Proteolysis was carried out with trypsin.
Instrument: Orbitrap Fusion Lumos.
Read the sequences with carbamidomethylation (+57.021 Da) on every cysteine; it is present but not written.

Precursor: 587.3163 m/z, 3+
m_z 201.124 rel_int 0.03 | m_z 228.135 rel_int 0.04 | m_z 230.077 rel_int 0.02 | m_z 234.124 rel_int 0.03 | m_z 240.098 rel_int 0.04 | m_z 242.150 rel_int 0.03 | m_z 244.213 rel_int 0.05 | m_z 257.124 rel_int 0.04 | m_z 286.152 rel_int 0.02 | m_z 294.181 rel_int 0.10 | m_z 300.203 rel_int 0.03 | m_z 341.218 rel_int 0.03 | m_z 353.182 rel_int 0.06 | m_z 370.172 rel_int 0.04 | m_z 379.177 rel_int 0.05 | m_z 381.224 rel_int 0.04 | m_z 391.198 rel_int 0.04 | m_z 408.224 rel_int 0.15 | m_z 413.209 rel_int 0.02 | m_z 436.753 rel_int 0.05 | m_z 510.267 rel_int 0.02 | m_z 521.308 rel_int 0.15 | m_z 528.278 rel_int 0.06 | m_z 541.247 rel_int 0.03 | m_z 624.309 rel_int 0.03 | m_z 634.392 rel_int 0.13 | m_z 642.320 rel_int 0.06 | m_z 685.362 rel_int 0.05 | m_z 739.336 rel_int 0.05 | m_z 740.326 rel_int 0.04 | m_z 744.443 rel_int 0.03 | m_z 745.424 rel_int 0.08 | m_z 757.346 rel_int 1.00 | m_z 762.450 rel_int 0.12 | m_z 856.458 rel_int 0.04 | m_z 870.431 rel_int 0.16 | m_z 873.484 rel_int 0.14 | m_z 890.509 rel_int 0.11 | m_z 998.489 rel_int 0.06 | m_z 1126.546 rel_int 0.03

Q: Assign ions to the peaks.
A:
757.346  b6
870.431  b7
521.308  y4
408.224  y3
873.484  y7-NH3
634.392  y5
762.450  y6
890.509  y7
294.181  y2
745.424  y6-NH3
998.489  b8
528.278  b4
642.320  b5
739.336  b6-H2O
379.177  b6 2+
391.198  y3-NH3
228.135  int(LN)
370.172  b6-H2O 2+
740.326  b6-NH3
257.124  int(QQ)
381.224  b3-H2O
242.150  int(IQ)
1126.546  b9
341.218  int(LLN)
624.309  b5-H2O
230.077  int(ND)
510.267  b4-H2O
286.152  b2

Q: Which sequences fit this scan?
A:
- ERIENDIQQLLNFK: 0.99

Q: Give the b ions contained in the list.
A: b2, b4, b5, b6, b7, b8 and b9.